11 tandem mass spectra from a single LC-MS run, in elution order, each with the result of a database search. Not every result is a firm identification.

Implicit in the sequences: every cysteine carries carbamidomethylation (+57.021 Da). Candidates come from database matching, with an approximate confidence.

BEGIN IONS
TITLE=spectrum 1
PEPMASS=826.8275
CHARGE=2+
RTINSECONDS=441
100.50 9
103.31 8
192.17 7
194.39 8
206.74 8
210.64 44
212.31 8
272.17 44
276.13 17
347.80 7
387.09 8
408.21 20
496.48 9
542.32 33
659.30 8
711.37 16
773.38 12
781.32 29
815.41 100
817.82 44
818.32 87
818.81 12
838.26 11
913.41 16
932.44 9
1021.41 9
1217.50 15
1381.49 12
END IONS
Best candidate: GSNCGCSDSGENRPR
Estimated probability: 0.60
Identified fragments: 272.17 [y2], 542.32 [y4], 815.41 [y7], 408.21 [y7 2+], 838.26 [b8], 1381.49 [b13], 913.41 [y8-NH3], 1217.50 [y11-NH3], 817.82 [p-H2O 2+], 818.32 [p-NH3 2+]

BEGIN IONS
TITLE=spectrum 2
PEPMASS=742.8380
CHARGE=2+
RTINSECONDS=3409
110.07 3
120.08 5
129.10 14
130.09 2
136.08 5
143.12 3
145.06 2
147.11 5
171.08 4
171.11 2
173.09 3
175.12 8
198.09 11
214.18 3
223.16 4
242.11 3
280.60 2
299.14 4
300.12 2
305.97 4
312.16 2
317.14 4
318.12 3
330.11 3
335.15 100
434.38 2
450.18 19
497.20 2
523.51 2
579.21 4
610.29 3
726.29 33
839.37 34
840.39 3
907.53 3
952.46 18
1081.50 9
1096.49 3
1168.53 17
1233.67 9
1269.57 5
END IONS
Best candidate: GSATSELIFEDCR
Estimated probability: 0.99
Identified fragments: 175.12 [y1], 335.15 [y2], 450.18 [y3], 579.21 [y4], 726.29 [y5], 839.37 [y6], 952.46 [y7], 1081.50 [y8], 1168.53 [y9], 1269.57 [y10], 145.06 [b2], 317.14 [b4], 318.12 [y2-NH3], 198.09 [b3-H2O], 299.14 [b4-H2O], 173.09 [int(AT)], 120.08 [F immonium]

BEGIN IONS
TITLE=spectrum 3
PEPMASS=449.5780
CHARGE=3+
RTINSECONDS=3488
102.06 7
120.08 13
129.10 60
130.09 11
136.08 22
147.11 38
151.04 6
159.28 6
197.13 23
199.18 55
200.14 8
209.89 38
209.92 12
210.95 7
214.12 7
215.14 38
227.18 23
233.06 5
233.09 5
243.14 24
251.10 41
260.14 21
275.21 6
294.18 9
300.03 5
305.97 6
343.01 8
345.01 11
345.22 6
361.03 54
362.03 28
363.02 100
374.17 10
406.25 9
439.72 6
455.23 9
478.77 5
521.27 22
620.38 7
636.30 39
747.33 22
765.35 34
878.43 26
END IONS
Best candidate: ELIILEDDMKK
Estimated probability: 0.99
Identified fragments: 147.11 [y1], 275.21 [y2], 406.25 [y3], 521.27 [y4], 636.30 [y5], 765.35 [y6], 878.43 [y7], 439.72 [y7 2+], 243.14 [b2], 129.10 [y1-H2O], 130.09 [y1-NH3], 747.33 [y6-H2O], 374.17 [y6-H2O 2+], 102.06 [a1], 215.14 [a2]

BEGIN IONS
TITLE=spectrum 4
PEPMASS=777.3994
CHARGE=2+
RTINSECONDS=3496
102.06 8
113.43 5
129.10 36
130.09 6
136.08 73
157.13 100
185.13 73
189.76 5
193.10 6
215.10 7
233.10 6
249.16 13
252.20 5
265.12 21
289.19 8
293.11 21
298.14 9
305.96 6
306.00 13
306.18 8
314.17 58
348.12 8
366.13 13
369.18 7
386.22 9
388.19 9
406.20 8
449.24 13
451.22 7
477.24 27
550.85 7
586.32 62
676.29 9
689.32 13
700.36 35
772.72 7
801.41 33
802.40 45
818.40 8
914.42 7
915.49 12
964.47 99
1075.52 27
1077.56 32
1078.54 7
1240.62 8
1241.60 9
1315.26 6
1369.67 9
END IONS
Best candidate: AIEYIYTNPAEAAK
Estimated probability: 0.99
Identified fragments: 289.19 [y3], 586.32 [y6], 700.36 [y7], 801.41 [y8], 964.47 [y9], 1077.56 [y10], 1240.62 [y11], 1369.67 [y12], 185.13 [b2], 314.17 [b3], 477.24 [b4], 129.10 [y1-H2O], 130.09 [y1-NH3], 157.13 [a2], 449.24 [a4], 265.12 [int(YT)], 293.11 [int(EY)], 298.14 [int(PAE)], 369.18 [int(PAEA)], 388.19 [int(IEY-H2O)], 406.20 [int(IEY)], 102.06 [E immonium], 136.08 [Y immonium]
Likely also present: YSDLCIITSDNPR (2+, m/z 777.37): 366.13 [b3], 386.22 [y3], 689.32 [y6], 802.40 [y7], 915.49 [y8], 1075.52 [y9]

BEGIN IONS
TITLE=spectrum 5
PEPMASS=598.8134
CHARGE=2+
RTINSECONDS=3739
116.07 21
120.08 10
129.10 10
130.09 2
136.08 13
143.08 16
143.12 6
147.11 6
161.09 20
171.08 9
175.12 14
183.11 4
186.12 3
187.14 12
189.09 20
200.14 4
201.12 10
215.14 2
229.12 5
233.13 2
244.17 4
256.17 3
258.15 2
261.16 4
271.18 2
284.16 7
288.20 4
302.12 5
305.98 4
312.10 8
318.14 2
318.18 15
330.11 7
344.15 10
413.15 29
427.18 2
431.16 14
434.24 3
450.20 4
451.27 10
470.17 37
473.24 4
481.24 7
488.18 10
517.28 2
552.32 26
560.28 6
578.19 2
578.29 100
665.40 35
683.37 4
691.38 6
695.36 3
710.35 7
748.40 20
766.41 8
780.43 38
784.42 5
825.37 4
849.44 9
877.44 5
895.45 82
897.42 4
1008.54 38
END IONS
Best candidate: STIDDLTYIR
Estimated probability: 0.99
Identified fragments: 175.12 [y1], 288.20 [y2], 451.27 [y3], 552.32 [y4], 665.40 [y5], 780.43 [y6], 895.45 [y7], 1008.54 [y8], 189.09 [b2], 271.18 [y2-NH3], 434.24 [y3-NH3], 877.44 [y7-H2O], 171.08 [b2-H2O], 284.16 [b3-H2O], 161.09 [a2], 187.14 [int(TI-CO)], 201.12 [int(ID-CO)], 215.14 [int(TI)], 229.12 [int(ID)], 344.15 [int(IDD)], 136.08 [Y immonium]

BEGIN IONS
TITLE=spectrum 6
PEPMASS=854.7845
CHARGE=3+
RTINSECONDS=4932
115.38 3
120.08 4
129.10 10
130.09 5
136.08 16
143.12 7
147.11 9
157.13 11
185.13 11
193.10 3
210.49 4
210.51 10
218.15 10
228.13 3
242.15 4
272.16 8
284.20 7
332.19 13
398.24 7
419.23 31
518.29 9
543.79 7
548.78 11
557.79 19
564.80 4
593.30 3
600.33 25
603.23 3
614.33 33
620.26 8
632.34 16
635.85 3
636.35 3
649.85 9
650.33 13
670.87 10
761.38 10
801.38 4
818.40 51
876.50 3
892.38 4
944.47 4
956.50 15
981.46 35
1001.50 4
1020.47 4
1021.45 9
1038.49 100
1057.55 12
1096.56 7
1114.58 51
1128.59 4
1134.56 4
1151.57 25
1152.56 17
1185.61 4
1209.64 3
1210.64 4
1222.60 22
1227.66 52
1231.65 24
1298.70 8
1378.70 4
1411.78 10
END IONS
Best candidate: LGINSDKEVTGIIAIGYGENVSNAK
Estimated probability: 0.99
Identified fragments: 147.11 [y1], 218.15 [y2], 332.19 [y3], 419.23 [y4], 518.29 [y5], 632.34 [y6], 761.38 [y7], 818.40 [y8], 981.46 [y9], 1038.49 [y10], 1151.57 [y11], 1222.60 [y12], 284.20 [b3], 398.24 [b4], 956.50 [b9], 1057.55 [b10], 1114.58 [b11], 557.79 [b11 2+], 1227.66 [b12], 614.33 [b12 2+], 670.87 [b13 2+], 1411.78 [b14], 129.10 [y1-H2O], 130.09 [y1-NH3], 801.38 [y8-NH3], 1020.47 [y10-H2O], 1021.45 [y10-NH3], 1096.56 [b11-H2O], 548.78 [b11-H2O 2+], 1209.64 [b12-H2O], 1210.64 [b12-NH3], 143.12 [a2], 157.13 [int(IA-CO)], 185.13 [int(IA)], 228.13 [int(IN)], 242.15 [int(AIG)], 272.16 [int(TGI)], 136.08 [Y immonium]

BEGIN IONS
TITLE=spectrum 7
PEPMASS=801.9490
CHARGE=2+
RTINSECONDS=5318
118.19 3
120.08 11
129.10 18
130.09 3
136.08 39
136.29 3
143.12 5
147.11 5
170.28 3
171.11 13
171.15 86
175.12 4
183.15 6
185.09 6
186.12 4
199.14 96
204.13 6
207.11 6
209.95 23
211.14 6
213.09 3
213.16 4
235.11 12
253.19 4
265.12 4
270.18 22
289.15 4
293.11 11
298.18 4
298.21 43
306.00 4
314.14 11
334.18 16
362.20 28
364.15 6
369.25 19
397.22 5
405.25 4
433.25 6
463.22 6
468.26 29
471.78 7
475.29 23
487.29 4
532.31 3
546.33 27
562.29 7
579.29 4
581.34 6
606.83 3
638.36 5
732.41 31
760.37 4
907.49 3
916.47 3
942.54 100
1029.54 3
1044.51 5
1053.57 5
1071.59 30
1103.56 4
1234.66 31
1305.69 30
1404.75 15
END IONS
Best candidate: VVVAYEPIWAIGTGK
Estimated probability: 0.99
Identified fragments: 147.11 [y1], 204.13 [y2], 362.20 [y4], 475.29 [y5], 546.33 [y6], 732.41 [y7], 942.54 [y9], 471.78 [y9 2+], 1071.59 [y10], 1234.66 [y11], 1305.69 [y12], 1404.75 [y13], 199.14 [b2], 298.21 [b3], 369.25 [b4], 532.31 [b5], 129.10 [y1-H2O], 130.09 [y1-NH3], 186.12 [y2-H2O], 1053.57 [y10-H2O], 171.15 [a2], 143.12 [int(VA-CO)], 171.11 [int(VA)], 183.15 [int(PI-CO)], 207.11 [int(AY-CO)], 211.14 [int(PI)], 235.11 [int(AY)], 265.12 [int(YE-CO)], 270.18 [int(VVA)], 293.11 [int(YE)], 334.18 [int(VAY)], 364.15 [int(AYE)], 397.22 [int(PIW)], 433.25 [int(VVAY)], 463.22 [int(VAYE)], 468.26 [int(PIWA)], 581.34 [int(PIWAI)], 136.08 [Y immonium]

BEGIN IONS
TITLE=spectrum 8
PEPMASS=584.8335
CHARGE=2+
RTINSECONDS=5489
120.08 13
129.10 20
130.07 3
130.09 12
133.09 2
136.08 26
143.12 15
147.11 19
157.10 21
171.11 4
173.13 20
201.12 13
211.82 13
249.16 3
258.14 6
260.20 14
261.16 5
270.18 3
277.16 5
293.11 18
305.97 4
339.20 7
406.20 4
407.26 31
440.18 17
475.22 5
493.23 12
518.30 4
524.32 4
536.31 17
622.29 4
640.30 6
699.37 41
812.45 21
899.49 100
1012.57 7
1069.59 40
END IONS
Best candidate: VGISLYEFLK
Estimated probability: 0.99
Identified fragments: 147.11 [y1], 260.20 [y2], 407.26 [y3], 536.31 [y4], 699.37 [y5], 812.45 [y6], 899.49 [y7], 1012.57 [y8], 1069.59 [y9], 157.10 [b2], 270.18 [b3], 130.09 [y1-NH3], 518.30 [y4-H2O], 339.20 [b4-H2O], 129.10 [a2], 143.12 [int(GI-CO)], 171.11 [int(GI)], 173.13 [int(IS-CO)], 201.12 [int(IS)], 249.16 [int(LY-CO)], 258.14 [int(GIS)], 261.16 [int(FL)], 277.16 [int(LY)], 293.11 [int(YE)], 406.20 [int(LYE)], 440.18 [int(YEF)], 493.23 [int(SLYE)], 120.08 [F immonium], 136.08 [Y immonium]

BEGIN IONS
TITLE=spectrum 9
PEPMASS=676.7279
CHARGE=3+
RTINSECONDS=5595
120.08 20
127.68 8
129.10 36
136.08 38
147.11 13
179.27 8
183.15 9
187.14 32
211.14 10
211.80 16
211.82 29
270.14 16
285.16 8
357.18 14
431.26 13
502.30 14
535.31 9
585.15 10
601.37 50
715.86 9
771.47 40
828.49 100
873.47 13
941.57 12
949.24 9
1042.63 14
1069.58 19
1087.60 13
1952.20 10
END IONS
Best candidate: SSLSVGDKVITIGGIVANVAK
Estimated probability: 0.90
Identified fragments: 147.11 [y1], 431.26 [y4], 502.30 [y5], 601.37 [y6], 771.47 [y8], 828.49 [y9], 941.57 [y10], 1042.63 [y11], 873.47 [b9], 1087.60 [b11], 129.10 [y1-H2O], 270.14 [b3-H2O], 357.18 [b4-H2O], 1069.58 [b11-H2O], 285.16 [int(VAN)]

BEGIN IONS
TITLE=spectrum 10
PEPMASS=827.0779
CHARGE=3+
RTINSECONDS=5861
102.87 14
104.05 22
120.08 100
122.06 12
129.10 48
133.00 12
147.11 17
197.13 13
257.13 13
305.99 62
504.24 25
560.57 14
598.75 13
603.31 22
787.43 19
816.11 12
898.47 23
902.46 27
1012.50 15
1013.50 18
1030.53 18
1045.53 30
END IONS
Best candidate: KEAEAALNAFMSSVQDALVNNEK
Estimated probability: 0.90
Identified fragments: 147.11 [y1], 504.24 [y4], 603.31 [y5], 787.43 [y7], 902.46 [y8], 1030.53 [y9], 898.47 [b9], 1045.53 [b10], 129.10 [y1-H2O], 1012.50 [y9-H2O], 1013.50 [y9-NH3], 104.05 [M immonium], 120.08 [F immonium]

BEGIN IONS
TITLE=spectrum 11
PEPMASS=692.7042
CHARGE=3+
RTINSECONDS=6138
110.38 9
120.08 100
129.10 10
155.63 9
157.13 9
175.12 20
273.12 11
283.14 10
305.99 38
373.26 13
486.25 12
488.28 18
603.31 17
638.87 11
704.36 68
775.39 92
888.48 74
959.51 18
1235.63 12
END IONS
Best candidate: VSNAIGSVIEFALATDDVVR
Estimated probability: 0.90
Identified fragments: 175.12 [y1], 373.26 [y3], 488.28 [y4], 603.31 [y5], 704.36 [y6], 775.39 [y7], 888.48 [y8], 959.51 [y9], 1235.63 [y11], 283.14 [b3-H2O], 273.12 [int(SNA)], 120.08 [F immonium]

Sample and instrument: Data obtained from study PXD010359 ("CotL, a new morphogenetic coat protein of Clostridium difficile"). The origin of the sample is Clostridioides difficile 630. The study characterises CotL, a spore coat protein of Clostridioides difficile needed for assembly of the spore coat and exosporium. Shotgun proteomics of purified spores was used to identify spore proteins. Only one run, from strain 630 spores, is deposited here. Digestion protease: trypsin. Instrument: Q Exactive HF, HCD.